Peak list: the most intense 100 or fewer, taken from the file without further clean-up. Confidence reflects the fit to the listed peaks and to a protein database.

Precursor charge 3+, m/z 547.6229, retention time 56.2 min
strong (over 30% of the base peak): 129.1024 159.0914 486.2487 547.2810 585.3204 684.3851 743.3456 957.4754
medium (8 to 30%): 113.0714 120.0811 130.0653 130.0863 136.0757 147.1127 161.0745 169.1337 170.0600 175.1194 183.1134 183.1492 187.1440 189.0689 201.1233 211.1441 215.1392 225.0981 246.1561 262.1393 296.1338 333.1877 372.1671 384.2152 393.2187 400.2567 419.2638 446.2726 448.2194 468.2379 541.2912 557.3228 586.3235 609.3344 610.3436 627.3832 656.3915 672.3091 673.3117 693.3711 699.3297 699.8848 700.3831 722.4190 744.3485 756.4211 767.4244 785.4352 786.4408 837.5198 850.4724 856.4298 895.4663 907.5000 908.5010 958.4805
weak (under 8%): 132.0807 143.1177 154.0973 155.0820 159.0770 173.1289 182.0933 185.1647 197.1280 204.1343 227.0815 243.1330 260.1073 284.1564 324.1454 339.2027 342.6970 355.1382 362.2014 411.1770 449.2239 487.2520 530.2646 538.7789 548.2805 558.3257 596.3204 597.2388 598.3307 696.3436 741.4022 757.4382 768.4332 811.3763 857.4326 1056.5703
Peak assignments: y1 +K at 147.1127, y2 +D at 262.1393, y3 +W at 448.2194, y5 +SH at 672.3091, y6 +A at 743.3456, y7 +I at 856.4298, y8 +T at 957.4754, b4 at 486.2487, b5 +V at 585.3204, b6 +V at 684.3851, b6^2 at 342.6970, b7 +T at 785.4352, b7^2 at 393.2187, y1-H2O at 129.1024, y1-NH3 at 130.0863, b4-H2O at 468.2379, b5-H2O^2 at 284.1564, b7-H2O at 767.4244, b7-H2O^2 at 384.2152, a5 at 557.3228, a6 at 656.3915, a7 at 757.4382, internal ASH at 296.1338, internal SHW at 411.1770, imm. W at 159.0914, y3+i at 449.2239, b4+i at 487.2520, a5+i at 558.3257, b5+i at 586.3235, y5+i at 673.3117, y6+i at 744.3485, b7-H2O+i at 768.4332, b7+i at 786.4408, y7+i at 857.4326, y8+i at 958.4805
Assignment: RMPTVVTIASHWDK - firm
Modifications: none; Monoisotopic mass: 1639.8504 Da; Matched intensity: 49%; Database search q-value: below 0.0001; Protein: Glycerol-3-phosphate dehydrogenase [NAD(P)+] (gpsA, Q1DCL2); Protein positions: 146-159; Organism: Myxococcus xanthus; Observed mass: 1639.847 Da; Stretches of unproven order: R1-T4, S10-H11

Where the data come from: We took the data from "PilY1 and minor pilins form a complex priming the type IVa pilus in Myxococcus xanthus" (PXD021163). The sample was sourced from Myxococcus xanthus DK 1622. Cells lysed in 2% SLS at 95 °C, reduced (TCEP), alkylated (iodoacetamide), acetone precipitated, trypsin digested, C18 desalted; nanoLC C18 120 min gradient on Q Exactive Plus, data-dependent MS/MS, label-free quantification (iBAQ). Experimental condition: strain: DK1622 derivative. The proteins underwent trypsin digestion.